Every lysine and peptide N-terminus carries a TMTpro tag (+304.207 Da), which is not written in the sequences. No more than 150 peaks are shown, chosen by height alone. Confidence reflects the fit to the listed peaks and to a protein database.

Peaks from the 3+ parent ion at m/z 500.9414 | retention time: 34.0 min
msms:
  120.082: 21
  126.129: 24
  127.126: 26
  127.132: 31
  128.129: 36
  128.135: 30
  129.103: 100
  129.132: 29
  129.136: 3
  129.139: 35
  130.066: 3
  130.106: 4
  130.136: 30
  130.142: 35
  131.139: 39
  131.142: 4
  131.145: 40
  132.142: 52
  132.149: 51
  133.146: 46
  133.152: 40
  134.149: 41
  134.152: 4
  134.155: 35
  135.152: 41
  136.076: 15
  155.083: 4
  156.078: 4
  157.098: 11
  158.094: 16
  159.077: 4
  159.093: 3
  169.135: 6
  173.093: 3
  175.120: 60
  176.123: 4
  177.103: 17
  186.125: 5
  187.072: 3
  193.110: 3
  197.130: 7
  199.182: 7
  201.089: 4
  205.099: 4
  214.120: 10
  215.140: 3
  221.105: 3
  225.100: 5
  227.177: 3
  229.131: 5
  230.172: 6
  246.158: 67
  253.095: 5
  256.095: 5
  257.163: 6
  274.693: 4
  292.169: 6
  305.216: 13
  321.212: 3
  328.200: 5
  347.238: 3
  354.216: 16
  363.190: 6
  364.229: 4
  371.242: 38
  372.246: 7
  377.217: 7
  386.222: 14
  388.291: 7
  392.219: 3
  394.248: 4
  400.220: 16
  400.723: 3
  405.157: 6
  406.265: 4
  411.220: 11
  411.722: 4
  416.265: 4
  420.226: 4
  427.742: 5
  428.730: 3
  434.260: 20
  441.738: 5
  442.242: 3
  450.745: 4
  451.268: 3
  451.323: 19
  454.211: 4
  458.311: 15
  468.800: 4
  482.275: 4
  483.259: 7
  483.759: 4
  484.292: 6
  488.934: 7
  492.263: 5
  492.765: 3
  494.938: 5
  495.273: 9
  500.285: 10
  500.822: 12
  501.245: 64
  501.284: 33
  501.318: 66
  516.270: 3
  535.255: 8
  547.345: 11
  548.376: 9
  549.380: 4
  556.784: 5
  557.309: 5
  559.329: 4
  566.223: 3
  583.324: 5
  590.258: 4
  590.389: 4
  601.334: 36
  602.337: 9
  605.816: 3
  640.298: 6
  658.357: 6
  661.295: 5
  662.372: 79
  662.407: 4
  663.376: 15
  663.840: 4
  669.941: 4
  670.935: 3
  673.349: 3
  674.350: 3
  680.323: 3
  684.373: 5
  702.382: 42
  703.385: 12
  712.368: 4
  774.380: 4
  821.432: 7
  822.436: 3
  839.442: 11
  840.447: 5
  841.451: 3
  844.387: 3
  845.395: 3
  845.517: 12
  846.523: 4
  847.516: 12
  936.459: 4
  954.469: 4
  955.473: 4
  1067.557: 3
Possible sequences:
1. ELDHTTEPVR (0.99)
Mods: only the fixed ones
Formula: C58[13C]7H106N16[15N]2O22
Calculated monoisotopic mass: 1499.7905 Da
Intensity explained: 62%
Backbone bonds with an ion: 7 of 9
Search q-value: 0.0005
Precursor neutral mass: 1499.802 Da
Order not fixed by the main ion series: T6-E7, P8-V9
Fragment assignments: tag reporter 126.129 | tag reporter 127.126 | tag reporter 127.132 | tag reporter 128.129 | tag reporter 128.135 | tag reporter 129.132 | tag reporter 129.136 | tag reporter 129.139 | tag reporter 130.136 | tag reporter 130.142 | tag reporter 131.139 | tag reporter 131.142 | tag reporter 131.145 | tag reporter 132.142 | tag reporter 132.149 | tag reporter 133.146 | tag reporter 133.152 | tag reporter 134.149 | tag reporter 134.152 | tag reporter 134.155 | tag reporter 135.152 | y1-NH3 158.094 | int PV-CO 169.135 | y1 175.120 | y1 isotope 176.123 | y3^2+ 186.125 | int PV 197.130 | int DH-CO 225.100 | int DH 253.095 | y2-NH3 257.163 | y5-H2O^2+ 292.169 | cleaved tag 305.216 | y3-NH3 354.216 | y3 371.242 | y3 isotope 372.246 | b4^2+ 400.220 | b4^2+ isotope 400.723 | a1 406.265 | y7-H2O^2+ 411.220 | y7-H2O^2+ isotope 411.722 | y7^2+ 420.226 | b1 434.260 | b5-H2O^2+ 441.738 | b5-H2O^2+ isotope 442.242 | b5^2+ 450.745 | y4-H2O 482.275 | y4-NH3 483.259 | b6-H2O^2+ 492.263 | b6-H2O^2+ isotope 492.765 | prec-H2O^3+ 494.938 | prec-H2O^3+ isotope 495.273 | b2 547.345 | b7-H2O^2+ 556.784 | y5-H2O 583.324 | y5 601.334 | y5 isotope 602.337 | b3 662.372 | b3 isotope 663.376 | y6-H2O 684.373 | y6 702.382 | y6 isotope 703.385 | y7-H2O 821.432 | y7-H2O isotope 822.436 | y7 839.442 | y7 isotope 840.447 | y7 2nd isotope 841.451 | y8-H2O 936.459 | y8 954.469 | y8 isotope 955.473 | y9 1067.557

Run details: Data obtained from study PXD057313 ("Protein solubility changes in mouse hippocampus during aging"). The sample under study is from Mus musculus. The sample: run type: fraction series; material: hippocampus; fraction: 15. The proteins had been digested by trypsin. The instrument was Orbitrap Exploris 480, and the fragmentation method was HCD.